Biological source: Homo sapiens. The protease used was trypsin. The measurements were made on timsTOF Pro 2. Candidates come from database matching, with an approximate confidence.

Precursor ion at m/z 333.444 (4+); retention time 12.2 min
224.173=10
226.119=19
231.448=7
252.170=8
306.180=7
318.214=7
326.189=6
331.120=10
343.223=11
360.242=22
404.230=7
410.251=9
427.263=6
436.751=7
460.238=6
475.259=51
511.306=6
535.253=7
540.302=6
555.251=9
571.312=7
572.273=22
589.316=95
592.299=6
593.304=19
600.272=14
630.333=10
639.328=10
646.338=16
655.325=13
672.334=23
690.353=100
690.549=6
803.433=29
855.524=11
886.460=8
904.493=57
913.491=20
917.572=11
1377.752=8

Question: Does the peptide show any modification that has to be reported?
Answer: Negative.

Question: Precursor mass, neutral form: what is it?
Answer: 1329.747 Da, i.e. (m/z − 1.00728) × 4.

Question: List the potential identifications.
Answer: ANKITITNDKGR (0.99)

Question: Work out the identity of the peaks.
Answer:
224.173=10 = ?
226.119=19 = ?
231.448=7 = ?
252.170=8 = ?
306.180=7 = ?
318.214=7 = ?
326.189=6 = ?
331.120=10 = ?
343.223=11 = ?
360.242=22 = y3+
404.230=7 = ?
410.251=9 = ?
427.263=6 = b4+
436.751=7 = ?
460.238=6 = ?
475.259=51 = y4+
511.306=6 = ?
535.253=7 = ?
540.302=6 = ?
555.251=9 = ?
571.312=7 = ?
572.273=22 = y5-NH3+
589.316=95 = y5+
592.299=6 = ?
593.304=19 = ?
600.272=14 = ?
630.333=10 = ?
639.328=10 = ?
646.338=16 = ?
655.325=13 = ?
672.334=23 = y6-H2O+
690.353=100 = y6+
690.549=6 = ?
803.433=29 = y7+
855.524=11 = ?
886.460=8 = y8-H2O+
904.493=57 = y8+
913.491=20 = ?
917.572=11 = ?
1377.752=8 = ?